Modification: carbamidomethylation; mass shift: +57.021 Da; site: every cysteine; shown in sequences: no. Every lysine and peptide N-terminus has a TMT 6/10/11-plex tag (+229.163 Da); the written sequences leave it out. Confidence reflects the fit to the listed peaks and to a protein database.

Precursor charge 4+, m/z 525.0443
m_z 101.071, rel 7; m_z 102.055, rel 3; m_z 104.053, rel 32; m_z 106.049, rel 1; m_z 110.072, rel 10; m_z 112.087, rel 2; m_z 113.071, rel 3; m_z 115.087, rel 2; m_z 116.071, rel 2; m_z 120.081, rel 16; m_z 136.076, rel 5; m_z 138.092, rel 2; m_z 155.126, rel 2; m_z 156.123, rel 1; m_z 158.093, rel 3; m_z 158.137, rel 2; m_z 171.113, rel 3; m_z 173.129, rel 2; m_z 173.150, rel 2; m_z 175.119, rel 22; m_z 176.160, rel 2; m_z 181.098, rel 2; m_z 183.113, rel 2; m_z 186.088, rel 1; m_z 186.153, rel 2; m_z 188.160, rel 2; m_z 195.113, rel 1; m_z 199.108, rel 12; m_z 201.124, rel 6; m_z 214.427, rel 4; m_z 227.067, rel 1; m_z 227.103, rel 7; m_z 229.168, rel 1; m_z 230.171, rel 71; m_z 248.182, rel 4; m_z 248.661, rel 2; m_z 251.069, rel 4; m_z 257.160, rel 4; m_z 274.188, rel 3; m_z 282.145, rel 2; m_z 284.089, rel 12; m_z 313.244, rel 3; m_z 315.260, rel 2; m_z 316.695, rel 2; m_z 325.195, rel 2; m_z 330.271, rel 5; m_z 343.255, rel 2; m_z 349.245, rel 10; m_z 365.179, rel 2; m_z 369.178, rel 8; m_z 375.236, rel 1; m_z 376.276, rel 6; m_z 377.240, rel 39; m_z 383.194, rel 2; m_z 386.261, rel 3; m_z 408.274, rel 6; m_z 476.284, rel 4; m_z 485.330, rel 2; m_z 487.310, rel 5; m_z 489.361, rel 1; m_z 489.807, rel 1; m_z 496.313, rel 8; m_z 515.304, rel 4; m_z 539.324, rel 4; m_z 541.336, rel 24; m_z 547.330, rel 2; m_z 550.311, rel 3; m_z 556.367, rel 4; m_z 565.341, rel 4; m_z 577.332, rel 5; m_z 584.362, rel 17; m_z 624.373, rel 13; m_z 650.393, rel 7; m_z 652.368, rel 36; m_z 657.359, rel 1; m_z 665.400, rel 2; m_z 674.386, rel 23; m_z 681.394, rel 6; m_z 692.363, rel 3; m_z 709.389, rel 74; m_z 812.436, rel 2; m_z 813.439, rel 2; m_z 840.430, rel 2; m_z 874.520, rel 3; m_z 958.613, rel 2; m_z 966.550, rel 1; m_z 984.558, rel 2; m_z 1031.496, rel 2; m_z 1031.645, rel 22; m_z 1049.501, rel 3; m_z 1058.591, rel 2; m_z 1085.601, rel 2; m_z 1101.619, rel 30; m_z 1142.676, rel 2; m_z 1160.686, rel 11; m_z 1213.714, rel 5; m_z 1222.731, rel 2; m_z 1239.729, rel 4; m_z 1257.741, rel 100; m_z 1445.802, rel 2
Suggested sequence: FFQGMPEKPTTTVR [very high, 99%]
Mods: only the fixed ones; Precursor error: -0.6 ppm; Matched intensity: 73%; Cleavages seen: 12 of 13; From protein: DNA mismatch repair protein Msh2 (MSH2, P43246); Location: 22-35; Protein's organism: Homo sapiens; Precursor neutral mass: 2096.148 Da; Residues the ladder does not order: F2-Q3
Peaks accounted for: y1+ at 175.119 | y2+ at 274.188 | y3+ at 375.236 | y4+ at 476.284 | y5+ at 577.332 | y6+ at 674.386 | y7+ at 1031.645 | y8+ at 1160.686 | y9+ at 1257.741 | y11+ at 1445.802 | b1+ at 377.240 | b3+ at 652.368 | b4+ at 709.389 | b5+ at 840.430 | y1-NH3+ at 158.093 | y2-NH3+ at 257.160 | y6-NH3+ at 657.359 | y8-H2O+ at 1142.676 | y9-H2O+ at 1239.729 | b4-NH3+ at 692.363 | b7-NH3+ at 1049.501 | a1+ at 349.245 | a2+ at 496.313 | a3+ at 624.373 | a4+ at 681.394 | a5+ at 812.436 | internal PT-CO at 171.113 | internal TV-CO at 173.129 | internal PT-H2O at 181.098 | internal TV-H2O at 183.113 | internal QG at 186.088 | internal PT at 199.108 | internal TV at 201.124 | internal PE at 227.103 | internal EK at 487.310 | internal KPT at 556.367 | internal PEK at 584.362 | immonium Q at 101.071 | immonium E at 102.055 | immonium M at 104.053 | immonium R-NH3 at 112.087 | immonium F at 120.081 | whole tag at 230.171

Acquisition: The sample was obtained from Homo sapiens. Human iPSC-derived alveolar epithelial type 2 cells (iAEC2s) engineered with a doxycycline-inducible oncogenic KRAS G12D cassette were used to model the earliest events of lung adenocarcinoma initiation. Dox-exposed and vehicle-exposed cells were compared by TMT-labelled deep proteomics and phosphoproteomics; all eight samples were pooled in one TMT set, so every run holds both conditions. The sample: strain: iPSC line with NKX2-1 GFP and SFTPC tdTomato reporters; material: iPSC-derived alveolar epithelial type 2 cells; genotype: doxycycline-inducible KRAS G12D in AAVS1; extract: whole proteome; tmt mix: doxycycline vs vehicle. Proteolysis: trypsin. Mass spectrometer: Q Exactive HF-X. Peaks come from MaxQuant's processed lists, in which most multiply charged fragments are given as 1+.